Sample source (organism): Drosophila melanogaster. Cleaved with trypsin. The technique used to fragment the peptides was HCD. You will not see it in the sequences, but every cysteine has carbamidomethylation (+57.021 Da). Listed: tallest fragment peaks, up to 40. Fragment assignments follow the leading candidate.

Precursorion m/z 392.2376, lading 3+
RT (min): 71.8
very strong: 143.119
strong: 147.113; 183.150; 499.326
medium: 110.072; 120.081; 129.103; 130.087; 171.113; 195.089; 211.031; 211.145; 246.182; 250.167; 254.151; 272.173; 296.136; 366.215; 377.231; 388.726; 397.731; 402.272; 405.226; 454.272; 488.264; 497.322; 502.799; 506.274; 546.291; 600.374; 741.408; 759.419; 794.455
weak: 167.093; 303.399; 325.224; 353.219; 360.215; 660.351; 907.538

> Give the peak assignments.
147.113	y1
246.182	y2
402.272	y4
499.326	y5
250.167	y5^2+
600.374	y6
794.455	y8
397.731	y8^2+
907.538	y9
454.272	y9^2+
502.799	y10^2+
171.113	b2
129.103	y1-H2O
130.087	y1-NH3
360.215	y7-H2O^2+
388.726	y8-H2O^2+
143.119	a2
167.093	GH-CO internal
183.150	IP-CO internal
195.089	GH internal
211.145	IP internal
254.151	PGV internal
296.136	GHT internal
353.219	PGVV internal
405.226	PLGH internal
506.274	PLGHT internal
110.072	Imm-H

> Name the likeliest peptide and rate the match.
GIPLGHTPGVVK
Match confidence: 99%
Could also be: -

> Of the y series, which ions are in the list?
y1, y2, y4, y5, y6, y8, y9 and y10.

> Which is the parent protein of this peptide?
Glyoxylate reductase/hydroxypyruvate reductase (CCG31673, Q9VII9), residues 97 to 108.

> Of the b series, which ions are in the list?
b2.

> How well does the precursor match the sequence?
The calculated m/z is 392.2363, so the error is +3.4 ppm.